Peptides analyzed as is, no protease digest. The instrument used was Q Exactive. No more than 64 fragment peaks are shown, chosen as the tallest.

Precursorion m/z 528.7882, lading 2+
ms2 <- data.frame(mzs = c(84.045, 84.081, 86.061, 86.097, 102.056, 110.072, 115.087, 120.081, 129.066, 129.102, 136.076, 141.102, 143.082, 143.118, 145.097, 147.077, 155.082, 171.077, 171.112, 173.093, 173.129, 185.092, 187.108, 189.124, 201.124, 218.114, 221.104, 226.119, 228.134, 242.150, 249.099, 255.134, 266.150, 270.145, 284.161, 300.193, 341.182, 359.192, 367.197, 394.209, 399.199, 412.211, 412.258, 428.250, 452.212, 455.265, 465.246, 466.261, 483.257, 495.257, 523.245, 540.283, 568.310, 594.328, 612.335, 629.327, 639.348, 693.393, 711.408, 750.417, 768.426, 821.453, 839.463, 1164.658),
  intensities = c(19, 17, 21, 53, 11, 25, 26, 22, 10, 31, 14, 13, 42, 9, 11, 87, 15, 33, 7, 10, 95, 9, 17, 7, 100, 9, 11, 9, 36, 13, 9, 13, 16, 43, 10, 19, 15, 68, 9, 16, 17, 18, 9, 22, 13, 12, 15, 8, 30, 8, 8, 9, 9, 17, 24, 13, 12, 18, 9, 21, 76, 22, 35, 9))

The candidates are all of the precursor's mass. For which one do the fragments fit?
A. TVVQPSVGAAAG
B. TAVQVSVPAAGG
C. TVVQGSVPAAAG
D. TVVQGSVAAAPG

Choose A, TVVQPSVGAAAG. Totals of matched b and y ions: 10 for A, 1 for B, 8 for C and 5 for D.

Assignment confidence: confident
Peaks accounted for: {"b2+": 201.124, "a2+": 173.129, "y2+": 147.077, "b8+": 768.426, "internal VGA": 228.134, "b9+": 839.463, "internal PSVGAA": 483.257, "b6+": 612.335, "b4+": 428.250, "b9-H2O+": 821.453, "b8-H2O+": 750.417, "b3+": 300.193, "immonium Q-NH3": 84.045, "b7-H2O+": 693.393, "b6-H2O+": 594.328, "internal PSV-H2O": 266.150, "internal PSVG": 341.182, "y8+": 629.327, "y2-H2O+": 129.066, "internal PSV": 284.161, "b7+": 711.408, "y3+": 218.114}